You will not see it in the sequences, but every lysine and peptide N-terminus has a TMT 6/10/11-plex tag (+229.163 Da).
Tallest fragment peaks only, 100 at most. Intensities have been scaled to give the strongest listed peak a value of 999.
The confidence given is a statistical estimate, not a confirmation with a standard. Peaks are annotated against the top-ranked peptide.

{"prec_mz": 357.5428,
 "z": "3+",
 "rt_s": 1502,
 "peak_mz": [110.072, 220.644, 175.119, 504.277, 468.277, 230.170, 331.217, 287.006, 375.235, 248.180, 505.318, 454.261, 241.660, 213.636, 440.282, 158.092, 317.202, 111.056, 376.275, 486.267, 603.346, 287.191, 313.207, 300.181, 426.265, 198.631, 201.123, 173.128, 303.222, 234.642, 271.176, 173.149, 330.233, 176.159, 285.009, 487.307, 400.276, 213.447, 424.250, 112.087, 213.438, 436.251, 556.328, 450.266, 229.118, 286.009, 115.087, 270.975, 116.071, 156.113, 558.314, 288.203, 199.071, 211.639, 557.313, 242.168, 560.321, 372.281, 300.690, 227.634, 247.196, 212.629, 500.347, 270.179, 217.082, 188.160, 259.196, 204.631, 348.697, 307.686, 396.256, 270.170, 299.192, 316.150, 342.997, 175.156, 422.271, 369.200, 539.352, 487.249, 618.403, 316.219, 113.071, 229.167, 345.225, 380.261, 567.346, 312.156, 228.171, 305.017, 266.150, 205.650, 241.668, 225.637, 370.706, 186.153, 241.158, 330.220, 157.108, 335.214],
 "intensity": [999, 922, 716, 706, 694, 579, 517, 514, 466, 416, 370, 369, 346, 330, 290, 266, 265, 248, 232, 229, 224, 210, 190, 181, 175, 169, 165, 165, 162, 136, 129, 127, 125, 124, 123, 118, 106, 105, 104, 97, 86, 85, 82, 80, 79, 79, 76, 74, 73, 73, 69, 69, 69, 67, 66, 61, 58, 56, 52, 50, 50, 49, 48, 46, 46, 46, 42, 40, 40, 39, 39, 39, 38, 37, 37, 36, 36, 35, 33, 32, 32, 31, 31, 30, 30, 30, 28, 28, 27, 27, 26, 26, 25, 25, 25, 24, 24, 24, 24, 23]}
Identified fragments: 175.119 y1; 288.203 y2; 375.235 y3; 504.277 y4; 603.346 y5; 370.706 y6^2+; 331.217 b1; 468.277 b2; 234.642 b2^2+; 567.346 b3; 348.697 b4^2+; 157.108 y1-H2O; 158.092 y1-NH3; 271.176 y2-NH3; 486.267 y4-H2O; 487.249 y4-NH3; 450.266 b2-H2O; 225.637 b2-H2O^2+; 303.222 a1; 440.282 a2; 539.352 a3; 316.150 int VES; 110.072 imm. H; 112.087 imm. R-NH3; 230.170 tag ion
Putative IDs:
#1 THVESLR	99%
Molecular formula: C43[13C]4H80N13[15N]O14
Error: -1.6 ppm
Share of listed intensity explained: 44%
Backbone bonds with an ion: 6 of 6
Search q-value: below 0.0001
Species: Equus caballus

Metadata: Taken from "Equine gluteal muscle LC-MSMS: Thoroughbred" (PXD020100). Sample from Equus caballus. Recorded for this sample: strain: Thoroughbred; material: gluteus medius muscle; mixed groups: 5 RER-susceptible and 5 control horses in one TMT11 multiplex. Digestion protease: trypsin. Source instrument: Q Exactive HF.